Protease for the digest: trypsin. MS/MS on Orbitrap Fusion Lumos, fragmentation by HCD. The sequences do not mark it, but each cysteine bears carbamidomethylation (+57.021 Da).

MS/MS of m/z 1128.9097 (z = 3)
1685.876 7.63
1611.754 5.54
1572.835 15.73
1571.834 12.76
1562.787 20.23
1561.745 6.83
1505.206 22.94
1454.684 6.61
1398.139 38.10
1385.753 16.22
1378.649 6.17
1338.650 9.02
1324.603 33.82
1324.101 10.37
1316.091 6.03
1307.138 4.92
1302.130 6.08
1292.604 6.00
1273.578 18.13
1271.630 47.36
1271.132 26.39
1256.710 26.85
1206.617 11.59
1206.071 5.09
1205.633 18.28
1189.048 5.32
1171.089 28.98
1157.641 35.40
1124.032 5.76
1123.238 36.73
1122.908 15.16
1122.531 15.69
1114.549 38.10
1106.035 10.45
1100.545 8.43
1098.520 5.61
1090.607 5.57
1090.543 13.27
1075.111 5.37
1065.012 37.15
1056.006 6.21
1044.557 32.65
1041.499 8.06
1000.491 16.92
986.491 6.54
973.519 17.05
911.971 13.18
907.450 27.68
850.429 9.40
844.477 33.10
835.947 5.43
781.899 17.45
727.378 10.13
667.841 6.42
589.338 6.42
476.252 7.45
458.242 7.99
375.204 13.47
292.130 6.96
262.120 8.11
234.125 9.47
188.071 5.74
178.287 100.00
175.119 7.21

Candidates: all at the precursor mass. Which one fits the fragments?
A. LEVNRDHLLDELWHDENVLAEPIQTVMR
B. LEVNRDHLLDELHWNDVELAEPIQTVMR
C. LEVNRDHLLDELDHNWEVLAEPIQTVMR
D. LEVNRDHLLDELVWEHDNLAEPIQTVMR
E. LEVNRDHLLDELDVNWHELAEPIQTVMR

(C)

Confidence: 99%
Labelled peaks:
y1: 175.119
b11(2+): 667.841
b6: 727.378
b13(2+): 781.899
y7: 844.477
b14(2+): 850.429
b15(2+): 907.450
y15(2+): 911.971
y8: 973.519
b16(2+): 1000.491
y9: 1044.557
b17-18(2+): 1056.006
b17(2+): 1065.012
y18(2+): 1090.543
b9: 1090.607
b18-17(2+): 1106.035
b18(2+): 1114.549
precursor-18(3+): 1122.908
precursor-17(3+): 1123.238
y10: 1157.641
b19(2+): 1171.089
b10: 1205.633
b20(2+): 1206.617
y11: 1256.710
b21(2+): 1271.132
b21(2+)+i: 1271.630
y12: 1385.753
b13: 1562.787
y13: 1571.834
y13+i: 1572.835
y14: 1685.876